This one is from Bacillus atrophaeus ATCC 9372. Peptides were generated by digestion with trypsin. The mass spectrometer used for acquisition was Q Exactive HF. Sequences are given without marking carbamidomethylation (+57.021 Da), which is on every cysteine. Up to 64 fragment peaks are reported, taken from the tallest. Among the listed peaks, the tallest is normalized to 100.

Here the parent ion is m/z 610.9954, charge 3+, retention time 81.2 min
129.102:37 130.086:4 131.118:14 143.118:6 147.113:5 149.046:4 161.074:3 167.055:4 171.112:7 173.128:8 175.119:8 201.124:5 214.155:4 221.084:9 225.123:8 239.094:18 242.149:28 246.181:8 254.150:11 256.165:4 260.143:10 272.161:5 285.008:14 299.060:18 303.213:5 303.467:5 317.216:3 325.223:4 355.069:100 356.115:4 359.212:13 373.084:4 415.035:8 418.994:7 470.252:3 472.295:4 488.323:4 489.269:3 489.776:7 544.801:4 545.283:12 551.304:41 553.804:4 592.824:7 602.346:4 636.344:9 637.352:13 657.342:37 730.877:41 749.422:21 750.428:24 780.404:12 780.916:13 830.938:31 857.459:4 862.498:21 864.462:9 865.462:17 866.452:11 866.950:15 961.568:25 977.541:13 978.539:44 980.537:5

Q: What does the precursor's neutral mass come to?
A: By the relation M = (m/z − 1.00728) × 3, M is 1829.964 Da.

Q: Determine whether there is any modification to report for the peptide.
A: No modification to report.

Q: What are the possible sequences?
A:
#1 VATVFPDARQEEISIR (prob. 99%)

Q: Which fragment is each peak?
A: 730.877 = y12(2+) | 551.304 = y9(2+) | 657.342 = y11(2+) | 830.938 = y14(2+) | 866.950 = y15(2+)+i | 780.404 = y13(2+) | 866.452 = y15(2+) | 254.150 = b3-H2O | 175.119 = y1 | 171.112 = b2 | 143.118 = a2 | 272.161 = b3 | 488.323 = y4 | 470.252 = b9-H2O(2+)